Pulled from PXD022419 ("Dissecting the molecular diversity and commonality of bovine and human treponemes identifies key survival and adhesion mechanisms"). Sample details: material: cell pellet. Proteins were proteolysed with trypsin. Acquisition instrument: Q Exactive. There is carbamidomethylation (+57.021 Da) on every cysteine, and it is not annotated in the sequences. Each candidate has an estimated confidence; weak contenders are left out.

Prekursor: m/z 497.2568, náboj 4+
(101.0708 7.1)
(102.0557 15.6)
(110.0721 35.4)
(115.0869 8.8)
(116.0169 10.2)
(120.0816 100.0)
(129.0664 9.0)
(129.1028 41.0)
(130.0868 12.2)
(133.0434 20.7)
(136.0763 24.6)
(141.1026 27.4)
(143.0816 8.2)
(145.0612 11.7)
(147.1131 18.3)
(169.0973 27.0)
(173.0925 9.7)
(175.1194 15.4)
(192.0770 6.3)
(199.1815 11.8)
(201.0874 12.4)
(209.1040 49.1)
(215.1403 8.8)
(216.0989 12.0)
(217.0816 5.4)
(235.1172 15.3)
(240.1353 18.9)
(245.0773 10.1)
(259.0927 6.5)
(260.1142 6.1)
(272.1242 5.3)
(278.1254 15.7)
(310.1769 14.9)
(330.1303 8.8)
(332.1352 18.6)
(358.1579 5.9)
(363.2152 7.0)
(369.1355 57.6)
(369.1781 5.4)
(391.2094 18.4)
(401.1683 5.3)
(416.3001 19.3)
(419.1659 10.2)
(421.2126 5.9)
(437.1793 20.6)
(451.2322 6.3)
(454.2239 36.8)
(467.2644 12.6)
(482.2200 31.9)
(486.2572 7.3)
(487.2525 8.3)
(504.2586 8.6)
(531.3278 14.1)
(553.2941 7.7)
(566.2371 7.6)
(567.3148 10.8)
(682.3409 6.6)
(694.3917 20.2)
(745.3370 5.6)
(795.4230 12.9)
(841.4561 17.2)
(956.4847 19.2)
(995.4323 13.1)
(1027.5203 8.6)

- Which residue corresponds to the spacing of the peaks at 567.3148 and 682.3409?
  The gap is 115.0261, which matches aspartate (D), residue mass 115.0269.

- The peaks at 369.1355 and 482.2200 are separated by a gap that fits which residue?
  The distance between the peaks is 113.0845, which fits the residue mass of leucine or isoleucine (L/I), 113.0841.

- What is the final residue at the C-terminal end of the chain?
  K (lysine).

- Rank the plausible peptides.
  AHCIVPAAEEILDKEYK
Match confidence: 99%

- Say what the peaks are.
  147.1131,y1
310.1769,y2
567.3148,y4
682.3409,y5
795.4230,y6
209.1040,b2
369.1355,b3
482.2200,b4
129.1028,y1-H2O
130.0868,y1-NH3
421.2126,y3-H2O
454.2239,a4
240.1353,int(PAA)
272.1242,int(AAE)
330.1303,int(AEE)
369.1781,int(PAAE)
401.1683,int(AAEE)
486.2572,int(LDKE)
102.0557,imm. E
110.0721,imm. H
133.0434,imm. C(cam)
136.0763,imm. Y
Looks chimeric with: HPDSFCSGAADFYDKLR/4 at m/z 497.23, with y1 175.1194, b2 235.1172, y3 416.3001, b4 437.1793, y4 531.3278, y5 694.3917, y6 841.4561, y7 956.4847, y8 1027.5203